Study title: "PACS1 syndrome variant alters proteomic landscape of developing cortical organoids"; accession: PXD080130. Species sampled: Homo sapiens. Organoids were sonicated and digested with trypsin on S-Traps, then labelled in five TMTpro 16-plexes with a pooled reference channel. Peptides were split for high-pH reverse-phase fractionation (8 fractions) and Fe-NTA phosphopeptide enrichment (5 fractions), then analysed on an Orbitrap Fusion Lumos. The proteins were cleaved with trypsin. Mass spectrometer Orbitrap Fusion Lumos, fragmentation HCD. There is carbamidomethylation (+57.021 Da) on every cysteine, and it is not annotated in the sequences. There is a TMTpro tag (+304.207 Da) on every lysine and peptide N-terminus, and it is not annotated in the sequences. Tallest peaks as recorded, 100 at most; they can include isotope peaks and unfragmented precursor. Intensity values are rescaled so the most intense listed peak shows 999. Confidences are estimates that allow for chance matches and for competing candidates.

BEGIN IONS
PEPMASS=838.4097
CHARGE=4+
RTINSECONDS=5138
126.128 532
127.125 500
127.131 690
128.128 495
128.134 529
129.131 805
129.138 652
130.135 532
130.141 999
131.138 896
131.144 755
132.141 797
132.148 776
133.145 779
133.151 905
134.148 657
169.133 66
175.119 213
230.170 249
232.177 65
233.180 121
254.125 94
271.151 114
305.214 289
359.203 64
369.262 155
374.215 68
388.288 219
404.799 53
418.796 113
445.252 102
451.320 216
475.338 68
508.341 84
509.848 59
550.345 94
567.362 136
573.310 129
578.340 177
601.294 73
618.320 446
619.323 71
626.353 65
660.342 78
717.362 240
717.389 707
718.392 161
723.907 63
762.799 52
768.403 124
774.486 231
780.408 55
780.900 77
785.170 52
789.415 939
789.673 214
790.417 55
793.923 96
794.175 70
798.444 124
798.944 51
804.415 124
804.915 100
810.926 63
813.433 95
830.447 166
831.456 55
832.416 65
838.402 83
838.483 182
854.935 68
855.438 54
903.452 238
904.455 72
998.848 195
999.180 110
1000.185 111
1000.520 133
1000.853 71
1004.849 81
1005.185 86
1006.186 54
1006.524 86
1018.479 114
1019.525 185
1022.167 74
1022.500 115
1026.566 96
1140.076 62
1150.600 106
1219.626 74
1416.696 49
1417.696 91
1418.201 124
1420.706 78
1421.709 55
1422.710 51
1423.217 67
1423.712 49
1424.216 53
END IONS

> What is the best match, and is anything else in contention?
1. KVLS[+79.9663]DS[+79.9663]EDEEKDADVPGTSTR | 99%

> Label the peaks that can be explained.
reporter = 126.128, reporter = 127.125, reporter = 127.131, reporter = 128.128, reporter = 128.134, reporter = 129.131, reporter = 129.138, reporter = 130.135, reporter = 130.141, reporter = 131.138, reporter = 131.144, reporter = 132.141, reporter = 132.148, reporter = 133.145, reporter = 133.151, reporter = 134.148, y1 = 175.119, whole tag = 305.214, b1²⁺ = 369.262, b2²⁺ = 418.796, b3²⁺ = 475.338, b4-H3PO4²⁺ = 509.848, b5-H3PO4²⁺ = 567.362, y6-NH3 = 601.294, y6 = 618.320, y6 M+1 = 619.323, y7 = 717.389, y7 M+1 = 718.392, y8 = 832.416, y13²⁺ = 854.935, y13²⁺ M+1 = 855.438, y9 = 903.452, y9 M+1 = 904.455, y10 = 1018.479